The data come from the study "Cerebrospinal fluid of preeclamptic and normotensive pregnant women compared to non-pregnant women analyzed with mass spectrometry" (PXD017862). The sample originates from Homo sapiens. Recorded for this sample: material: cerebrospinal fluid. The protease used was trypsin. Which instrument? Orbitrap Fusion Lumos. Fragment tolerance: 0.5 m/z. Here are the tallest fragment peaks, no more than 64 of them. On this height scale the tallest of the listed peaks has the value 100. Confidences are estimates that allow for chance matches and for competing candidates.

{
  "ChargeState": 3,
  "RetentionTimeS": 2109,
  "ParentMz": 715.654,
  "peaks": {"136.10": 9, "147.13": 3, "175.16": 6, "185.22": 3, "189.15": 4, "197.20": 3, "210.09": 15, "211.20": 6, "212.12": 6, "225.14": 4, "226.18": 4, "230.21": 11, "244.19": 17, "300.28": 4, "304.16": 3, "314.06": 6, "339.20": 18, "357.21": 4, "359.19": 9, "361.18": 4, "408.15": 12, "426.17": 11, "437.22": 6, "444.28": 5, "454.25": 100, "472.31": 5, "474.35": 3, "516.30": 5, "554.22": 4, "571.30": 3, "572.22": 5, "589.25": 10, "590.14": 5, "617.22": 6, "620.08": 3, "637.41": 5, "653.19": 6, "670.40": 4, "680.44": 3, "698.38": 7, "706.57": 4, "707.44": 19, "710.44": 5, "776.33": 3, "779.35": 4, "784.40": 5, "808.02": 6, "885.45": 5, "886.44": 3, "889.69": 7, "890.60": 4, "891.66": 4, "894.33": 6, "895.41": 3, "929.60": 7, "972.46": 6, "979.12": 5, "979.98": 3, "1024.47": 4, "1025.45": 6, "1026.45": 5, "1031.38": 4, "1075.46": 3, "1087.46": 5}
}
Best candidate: TSVNEHWLFHDDC[Carbamidomethyl]TVER (confidence 0.90)
Modifications: carbamidomethylation on C13
Formula: C92H133N27O31S
Theoretical neutral mass: 2143.9382 Da
Bonds covered: 8 of 16
Protein: Reelin (RELN, P78509)
Matched peaks: [(175.16, "y1"), (189.15, "b2"), (304.16, "y2"), (516.30, "y8++"), (779.35, "y6"), (808.02, "y12++"), (894.33, "y7"), (895.41, "y7 M+1"), (929.60, "y14++"), (979.12, "y15++"), (1031.38, "y8")]